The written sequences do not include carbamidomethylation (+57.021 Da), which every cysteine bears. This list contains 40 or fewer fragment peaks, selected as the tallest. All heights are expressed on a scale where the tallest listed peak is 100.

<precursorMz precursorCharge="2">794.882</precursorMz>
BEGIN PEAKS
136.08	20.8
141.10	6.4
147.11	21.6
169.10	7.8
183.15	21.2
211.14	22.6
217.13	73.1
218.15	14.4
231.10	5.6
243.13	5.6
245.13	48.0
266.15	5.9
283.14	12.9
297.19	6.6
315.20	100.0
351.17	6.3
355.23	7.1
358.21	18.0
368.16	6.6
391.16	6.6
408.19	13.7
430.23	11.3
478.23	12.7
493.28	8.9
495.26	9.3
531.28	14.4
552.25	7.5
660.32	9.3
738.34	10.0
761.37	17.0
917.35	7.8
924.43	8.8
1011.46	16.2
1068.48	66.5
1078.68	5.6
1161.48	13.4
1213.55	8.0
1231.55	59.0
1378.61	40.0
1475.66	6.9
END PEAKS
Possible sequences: {"IPFYGSYTETDPAK": "firm"}
Mods: none | Molecular formula: C74H105N15O24 | Theoretical neutral mass: 1587.7457 Da | Explained intensity: 87% | Bond coverage: 13 of 13 | Protein: Signal recognition particle subunit SRP54 (SRP54, P20424) | Species: Saccharomyces cerevisiae | Observed mass: 1587.749 Da | Order taken from the database: none
Ion assignments:
BEGIN PEAKS
136.08	20.8 "immonium Y"
141.10	6.4 "int PA-28"
147.11	21.6 "y1"
169.10	7.8 "int PA"
183.15	21.2 "a2"
211.14	22.6 "b2"
217.13	73.1 "int PF-28"
218.15	14.4 "y2"
231.10	5.6 "int TE"
243.13	5.6 "none"
245.13	48.0 "int PF"
266.15	5.9 "none"
283.14	12.9 "none"
297.19	6.6 "y3-18"
315.20	100.0 "y3"
351.17	6.3 "none"
355.23	7.1 "none"
358.21	18.0 "b3"
368.16	6.6 "int FYG"
391.16	6.6 "none"
408.19	13.7 "int PFY"
430.23	11.3 "y4"
478.23	12.7 "none"
493.28	8.9 "none"
495.26	9.3 "none"
531.28	14.4 "y5"
552.25	7.5 "int PFYGS"
660.32	9.3 "y6"
738.34	10.0 "y13^2+"
761.37	17.0 "y7"
917.35	7.8 "none"
924.43	8.8 "y8"
1011.46	16.2 "y9"
1068.48	66.5 "y10"
1078.68	5.6 "none"
1161.48	13.4 "none"
1213.55	8.0 "y11-18"
1231.55	59.0 "y11"
1378.61	40.0 "y12"
1475.66	6.9 "y13"
END PEAKS

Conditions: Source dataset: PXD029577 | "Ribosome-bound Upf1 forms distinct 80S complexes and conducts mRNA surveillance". Species: Saccharomyces cerevisiae. Conditions of this sample: method: Orbitrap Fusion Lumos, C-terminal FLAG tag dataset. The peptides result from digestion with trypsin.